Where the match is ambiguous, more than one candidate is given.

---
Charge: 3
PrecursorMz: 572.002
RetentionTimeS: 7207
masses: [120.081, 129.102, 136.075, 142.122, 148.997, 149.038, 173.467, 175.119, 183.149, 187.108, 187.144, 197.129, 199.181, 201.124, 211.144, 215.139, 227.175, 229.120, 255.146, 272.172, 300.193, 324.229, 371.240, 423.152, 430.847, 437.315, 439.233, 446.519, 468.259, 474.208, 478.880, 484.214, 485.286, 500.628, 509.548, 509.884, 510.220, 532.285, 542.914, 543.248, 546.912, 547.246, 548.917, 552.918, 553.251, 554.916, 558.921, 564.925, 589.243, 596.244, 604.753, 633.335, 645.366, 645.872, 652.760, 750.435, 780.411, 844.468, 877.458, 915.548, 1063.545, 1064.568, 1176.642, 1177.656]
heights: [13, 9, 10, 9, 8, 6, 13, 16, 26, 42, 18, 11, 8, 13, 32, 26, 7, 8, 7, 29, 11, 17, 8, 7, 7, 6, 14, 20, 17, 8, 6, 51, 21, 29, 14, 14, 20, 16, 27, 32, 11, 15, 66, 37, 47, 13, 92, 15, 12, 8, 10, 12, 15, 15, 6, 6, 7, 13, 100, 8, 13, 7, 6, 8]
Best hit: LTPLILK(cm)PFGNSISR
Conf.: favoured, 75%
Other candidates: anything else, outside chance, 25%
Observed mass: 1712.984 Da
Interpreted peaks:
ion	m/z
F immonium	120.081
y1	175.119
a2	187.144
b2-18	197.129
b2	215.139
int PLI	324.229
int PLIL	437.315
y8^2	439.233
y13^3	500.628
y9^2	532.285
y6	633.335
y11^2	645.366
y11^2+i	645.872
y13^2	750.435
y7	780.411
y8	877.458
y9	1063.545
y10	1176.642

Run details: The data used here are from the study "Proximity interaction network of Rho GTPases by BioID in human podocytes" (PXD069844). Species: Homo sapiens. BioID proximity labelling in immortalized human podocytes with BirA-tagged RhoA, Rac1 and Cdc42 baits. Baits cover wild-type, nucleotide-free and constitutively active forms to map interactors of each nucleotide state. The sample: material: immortalized podocytes, streptavidin pulldown; treatment: BioID bait Rac1; genotype: nucleotide-free mutant. Protein cleavage by trypsin. Note that the instrument was Orbitrap Fusion.